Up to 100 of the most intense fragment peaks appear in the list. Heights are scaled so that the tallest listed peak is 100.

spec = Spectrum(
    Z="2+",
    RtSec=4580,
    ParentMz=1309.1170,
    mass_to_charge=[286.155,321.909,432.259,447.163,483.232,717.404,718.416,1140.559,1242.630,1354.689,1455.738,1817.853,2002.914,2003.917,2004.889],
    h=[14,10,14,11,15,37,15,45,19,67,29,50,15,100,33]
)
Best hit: VWNTIGEC[Carbamidomethyl]MATLTGHNDWVSAVR 0.90
Modifications: carbamidomethylation on C8 | Monoisotopic mass: 2616.2213 Da | Matched intensity: 78% | Cleavages seen: 8 of 22 | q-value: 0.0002 | Taxon: Candida albicans | Order not fixed by the main ion series: V1-W2, N3-I5, G6-E7, C8-A10, L12-T13, G14-D17, W18-V19, S20-R23
Peak annotations:
432.259  y4+
717.404  y6+ +WV
1140.559  y10+
1354.689  y12+ +LT
1455.738  y13+ +T
1817.853  y16+ +C[Carbamidomethyl]MA
2003.917  y18+ +GE
286.155  b2+ +VW
483.232  b4-H2O+

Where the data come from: Species sampled: Candida albicans. The study develops mass spectrometry and bioinformatics pipelines to detect low-level amino acid misincorporation across the Candida albicans proteome. It compares a wild-type strain with an engineered strain that misincorporates leucine at high levels at CUG codons. Each lysate was split into 8 gel fractions, and the fractions were reinjected using exclusion lists. Glass-bead lysis, then 12% SDS-PAGE with 8 gel fractions per lane and in-gel tryptic digestion. C18 nanoLC with a 92 min gradient on a Q Exactive, DDA top-10 HCD. Reinjections used exclusion lists of the most abundant peptides. The sample: strain: T0; genotype: wild type; material: cells; medium: YPD; time: exponential phase (OD 1.0-1.5). Digestion protease: trypsin. MS/MS acquired on Q Exactive.